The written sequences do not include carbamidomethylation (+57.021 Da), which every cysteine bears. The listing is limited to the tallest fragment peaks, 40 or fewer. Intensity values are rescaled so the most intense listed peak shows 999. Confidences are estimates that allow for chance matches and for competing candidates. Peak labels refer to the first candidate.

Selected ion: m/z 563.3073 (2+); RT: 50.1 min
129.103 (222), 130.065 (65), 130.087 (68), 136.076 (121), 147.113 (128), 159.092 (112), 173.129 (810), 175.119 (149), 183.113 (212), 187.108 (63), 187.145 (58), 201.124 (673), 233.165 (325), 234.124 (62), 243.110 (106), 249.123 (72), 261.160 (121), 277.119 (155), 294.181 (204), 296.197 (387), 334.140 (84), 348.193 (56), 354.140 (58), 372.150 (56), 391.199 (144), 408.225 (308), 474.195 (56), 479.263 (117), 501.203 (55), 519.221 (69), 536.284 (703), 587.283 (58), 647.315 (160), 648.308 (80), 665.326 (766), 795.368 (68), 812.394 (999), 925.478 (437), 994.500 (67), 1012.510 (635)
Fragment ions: y1 +K 147.113, y2 +F 294.181, y3 +N 408.225, y4 +A 479.263, y5 +G 536.284, y6 +E 665.326, y7 +F 812.394, y8 +L 925.478, y9 +S 1012.510, b2 +IS 201.124, y1-18 129.103, y1-17 130.087, y3-17 391.199, y6-18 647.315, y7-17 795.368, y9-18 994.500, b2-18 183.113, b3-18 296.197, a2 173.129, LF-28 internal 233.165, GAN internal 243.110, FE-28 internal 249.123, LF internal 261.160, FE internal 277.119, FEG internal 334.140, SLF internal 348.193, EGAN internal 372.150
First choice: ISLFEGANFK
Certainty: 90%
Modifications: none
Elemental formula: C53H80N12O15
Calculated mass: 1124.5866 Da
Error: +11.9 ppm
Bond coverage: 9 of 9
Protein: Beta-crystallin B1 (CRYBB1, P53674)
Protein positions: 151-160
Protein's organism: Homo sapiens
Neutral mass: 1124.600 Da
Stretches of unproven order: none

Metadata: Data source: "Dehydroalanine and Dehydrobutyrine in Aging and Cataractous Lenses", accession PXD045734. The sample was prepared from Homo sapiens. Sample details: material: lens fiber cells; extract: urea-insoluble fraction; lens region: inner nucleus. Digestion enzyme: trypsin. Peptides were fragmented with HCD and the spectra were recorded on Q Exactive.